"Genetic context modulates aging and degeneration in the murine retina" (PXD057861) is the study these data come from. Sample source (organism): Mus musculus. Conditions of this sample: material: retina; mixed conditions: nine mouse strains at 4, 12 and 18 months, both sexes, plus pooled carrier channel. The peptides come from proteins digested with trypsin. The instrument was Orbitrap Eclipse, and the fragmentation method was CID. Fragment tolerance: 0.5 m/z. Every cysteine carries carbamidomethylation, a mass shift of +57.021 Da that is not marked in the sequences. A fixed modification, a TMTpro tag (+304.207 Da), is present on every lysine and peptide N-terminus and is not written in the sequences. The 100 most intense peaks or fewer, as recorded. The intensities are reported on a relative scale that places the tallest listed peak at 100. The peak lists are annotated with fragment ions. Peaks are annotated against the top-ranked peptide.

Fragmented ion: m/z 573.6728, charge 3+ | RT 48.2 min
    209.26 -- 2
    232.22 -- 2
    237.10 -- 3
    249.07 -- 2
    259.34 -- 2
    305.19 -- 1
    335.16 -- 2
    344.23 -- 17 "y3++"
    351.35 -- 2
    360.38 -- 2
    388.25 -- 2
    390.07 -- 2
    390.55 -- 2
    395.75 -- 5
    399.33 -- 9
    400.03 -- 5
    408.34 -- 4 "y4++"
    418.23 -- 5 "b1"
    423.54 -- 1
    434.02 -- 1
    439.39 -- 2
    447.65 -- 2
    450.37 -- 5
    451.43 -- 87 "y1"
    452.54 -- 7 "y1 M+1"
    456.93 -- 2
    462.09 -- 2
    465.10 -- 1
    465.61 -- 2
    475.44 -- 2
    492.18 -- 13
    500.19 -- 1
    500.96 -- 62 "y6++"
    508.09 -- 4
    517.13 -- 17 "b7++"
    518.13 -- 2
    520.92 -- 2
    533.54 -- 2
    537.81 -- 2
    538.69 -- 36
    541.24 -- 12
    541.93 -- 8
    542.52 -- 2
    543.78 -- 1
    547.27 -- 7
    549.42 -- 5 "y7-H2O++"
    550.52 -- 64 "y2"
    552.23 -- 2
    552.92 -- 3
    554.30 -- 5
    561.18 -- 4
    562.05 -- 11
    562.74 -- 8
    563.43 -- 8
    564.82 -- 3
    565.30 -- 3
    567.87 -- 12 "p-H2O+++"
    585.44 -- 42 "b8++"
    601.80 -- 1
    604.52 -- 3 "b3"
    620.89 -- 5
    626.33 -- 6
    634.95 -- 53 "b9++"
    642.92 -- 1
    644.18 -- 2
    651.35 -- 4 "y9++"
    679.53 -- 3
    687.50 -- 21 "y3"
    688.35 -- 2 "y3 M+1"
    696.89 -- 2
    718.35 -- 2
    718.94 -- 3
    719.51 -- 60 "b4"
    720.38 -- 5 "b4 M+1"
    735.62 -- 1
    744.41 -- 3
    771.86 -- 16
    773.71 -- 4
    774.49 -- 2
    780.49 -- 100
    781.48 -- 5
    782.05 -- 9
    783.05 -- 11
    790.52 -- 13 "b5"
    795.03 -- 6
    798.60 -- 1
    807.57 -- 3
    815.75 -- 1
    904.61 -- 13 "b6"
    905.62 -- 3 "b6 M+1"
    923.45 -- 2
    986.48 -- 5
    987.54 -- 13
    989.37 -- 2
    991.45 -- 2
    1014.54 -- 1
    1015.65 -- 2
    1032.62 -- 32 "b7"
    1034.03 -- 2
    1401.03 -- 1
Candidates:
1. LVSDANQHVK (99%)
Modifications: only the fixed ones | Elemental formula: C63[13C]14H129N17[15N]4O22 | Calculated mass: 1717.9972 Da | Error: -0.4 ppm | Matched intensity: 56% | Cleavages seen: 8 of 9 | From protein: Serine/threonine-protein phosphatase 2A 65 kDa regulatory subunit A alpha isoform (Ppp2r1a, Q76MZ3) | Position in protein: 333-342 | Protein's organism: Mus musculus | Peptide ends: one end was not made by the enzyme | Order not shown by the fragments: V2-S3